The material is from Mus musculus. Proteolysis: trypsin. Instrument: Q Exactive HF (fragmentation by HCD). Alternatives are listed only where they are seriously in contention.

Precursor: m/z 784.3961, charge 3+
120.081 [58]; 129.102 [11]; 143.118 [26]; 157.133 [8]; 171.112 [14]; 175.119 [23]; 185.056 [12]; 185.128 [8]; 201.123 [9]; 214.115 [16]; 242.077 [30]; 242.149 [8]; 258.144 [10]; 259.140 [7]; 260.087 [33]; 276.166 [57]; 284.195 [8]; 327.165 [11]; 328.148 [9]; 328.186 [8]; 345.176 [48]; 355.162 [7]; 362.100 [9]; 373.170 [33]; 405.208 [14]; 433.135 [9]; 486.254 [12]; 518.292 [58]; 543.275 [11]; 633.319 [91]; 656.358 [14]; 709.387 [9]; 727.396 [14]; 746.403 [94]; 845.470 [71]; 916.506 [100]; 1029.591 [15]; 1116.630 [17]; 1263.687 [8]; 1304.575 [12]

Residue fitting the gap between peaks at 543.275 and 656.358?
Gap of 113.083 observed, consistent with residue mass 113.084 for leucine or isoleucine (L/I).

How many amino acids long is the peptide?
A total of 22 residues.

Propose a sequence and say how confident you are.
  DSGILGLAMDDFSIAVLDIETR - 99%

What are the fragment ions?
imm(F) (120.081); int(GI-CO) (143.118); int(LA-CO) (157.133); int(GI) (171.112); y1 (175.119); b2-H2O (185.056); int(LA) (185.128); int(SI) (201.123); b3-H2O (242.077); int(GLA) (242.149); int(SGI) (258.144); y2-NH3 (259.140); b3 (260.087); y2 (276.166); int(GIL) (284.195); int(VLD) (328.186); a4 (345.176); b4-H2O (355.162); int(MDD) (362.100); b4 (373.170); y3 (405.208); int(AMDD) (433.135); b5 (486.254); y4 (518.292); b6 (543.275); y5 (633.319); b7 (656.358); b8-H2O (709.387); b8 (727.396); y6 (746.403); y7 (845.470); y8 (916.506); y9 (1029.591); y10 (1116.630); y11 (1263.687); b13-H2O (1304.575)

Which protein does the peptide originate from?
WD repeat domain 36 (Wdr36, Q3TAQ9), residues 539 to 560.